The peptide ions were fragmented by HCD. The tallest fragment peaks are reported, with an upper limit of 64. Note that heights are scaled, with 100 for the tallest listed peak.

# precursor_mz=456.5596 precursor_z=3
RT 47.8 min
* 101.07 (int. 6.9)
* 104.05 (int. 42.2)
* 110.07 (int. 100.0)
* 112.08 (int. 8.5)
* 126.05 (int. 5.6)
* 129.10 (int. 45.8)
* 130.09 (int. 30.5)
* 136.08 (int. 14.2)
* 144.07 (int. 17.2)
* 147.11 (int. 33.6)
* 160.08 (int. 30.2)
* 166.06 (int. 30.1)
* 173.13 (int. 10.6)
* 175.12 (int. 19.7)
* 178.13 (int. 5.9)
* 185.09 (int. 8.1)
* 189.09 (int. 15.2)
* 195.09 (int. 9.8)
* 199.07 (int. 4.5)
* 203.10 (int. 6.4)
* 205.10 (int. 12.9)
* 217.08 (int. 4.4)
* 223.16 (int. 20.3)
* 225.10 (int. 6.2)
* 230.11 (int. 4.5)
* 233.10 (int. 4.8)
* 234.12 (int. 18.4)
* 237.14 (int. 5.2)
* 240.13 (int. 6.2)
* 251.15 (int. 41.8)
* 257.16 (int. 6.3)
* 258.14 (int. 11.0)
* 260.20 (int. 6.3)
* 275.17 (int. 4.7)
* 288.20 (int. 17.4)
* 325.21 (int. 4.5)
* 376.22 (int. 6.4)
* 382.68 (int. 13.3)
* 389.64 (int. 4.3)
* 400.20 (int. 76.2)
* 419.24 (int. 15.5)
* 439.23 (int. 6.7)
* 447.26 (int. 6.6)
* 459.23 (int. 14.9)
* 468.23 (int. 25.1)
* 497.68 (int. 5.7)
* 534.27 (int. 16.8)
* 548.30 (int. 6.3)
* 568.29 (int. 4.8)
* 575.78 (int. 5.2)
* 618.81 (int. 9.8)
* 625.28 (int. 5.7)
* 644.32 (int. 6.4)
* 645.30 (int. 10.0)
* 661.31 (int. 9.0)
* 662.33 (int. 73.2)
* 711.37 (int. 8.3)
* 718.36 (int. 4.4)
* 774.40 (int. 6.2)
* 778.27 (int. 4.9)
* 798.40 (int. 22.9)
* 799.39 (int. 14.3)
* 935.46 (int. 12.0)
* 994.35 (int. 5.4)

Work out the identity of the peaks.
mz,ion
101.07,immonium Q
104.05,immonium M
110.07,immonium H
129.10,y(1)-H2O
130.09,y(1)-NH3
136.08,immonium Y
147.11,y(1)
205.10,a(2)
233.10,b(2)
257.16,y(2)-H2O
258.14,y(2)-NH3
275.17,y(2)
376.22,y(3)
439.23,internal TTVH
447.26,y(4)
459.23,y(8)-H2O++
468.23,y(8)++
548.30,y(5)
568.29,y(10)++
618.81,y(11)++
711.37,y(6)
798.40,y(7)
935.46,y(8)

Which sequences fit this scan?
MTTVHSYTATQK 99%

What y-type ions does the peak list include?
y1, y2, y3, y4, y5, y6, y7, y8, y10 and y11.

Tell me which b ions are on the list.
b2.

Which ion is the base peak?
The peak at m/z 110.07 is the ion immonium H, which here means the immonium ion of histidine.